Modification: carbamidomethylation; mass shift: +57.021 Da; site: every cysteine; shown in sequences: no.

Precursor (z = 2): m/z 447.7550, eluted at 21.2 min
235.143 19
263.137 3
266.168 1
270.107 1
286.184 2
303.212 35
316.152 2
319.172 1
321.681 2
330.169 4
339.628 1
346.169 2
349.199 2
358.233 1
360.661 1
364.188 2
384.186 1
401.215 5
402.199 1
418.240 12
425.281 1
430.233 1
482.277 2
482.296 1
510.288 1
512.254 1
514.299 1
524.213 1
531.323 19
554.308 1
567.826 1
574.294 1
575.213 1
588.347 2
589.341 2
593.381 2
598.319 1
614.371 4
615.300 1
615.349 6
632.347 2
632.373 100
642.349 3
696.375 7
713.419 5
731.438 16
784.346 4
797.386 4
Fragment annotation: 632.37 y5, 303.21 y2, 531.32 y4, 235.14 a2, 731.44 y6, 418.24 y3, 615.35 y5-NH3, 401.22 y3-NH3, 713.42 y6-H2O, 614.37 y5-H2O, 263.14 b2, 364.19 b3, 286.18 y2-NH3, 514.30 y4-NH3, 266.17 y4++, 574.29 b5-H2O
First choice: YVTLDKR 0.99
Modifications: none
Elemental formula: C40H67N11O12
Monoisotopic mass: 893.4971 Da
Precursor error: -1.8 ppm
Backbone bonds with an ion: 5 of 6
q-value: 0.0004
Protein: Citrate synthase (CCNA_01983, A0A0H3C985)
Species: Caulobacter vibrioides
Residues whose order the peaks leave open: K6-R7

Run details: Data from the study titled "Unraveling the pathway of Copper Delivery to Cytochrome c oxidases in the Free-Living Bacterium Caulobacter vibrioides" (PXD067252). Species sampled: Caulobacter vibrioides NA1000. The sample: strain: NA1000; material: whole cells. The protease here was trypsin. The peptides were measured on timsTOF Pro.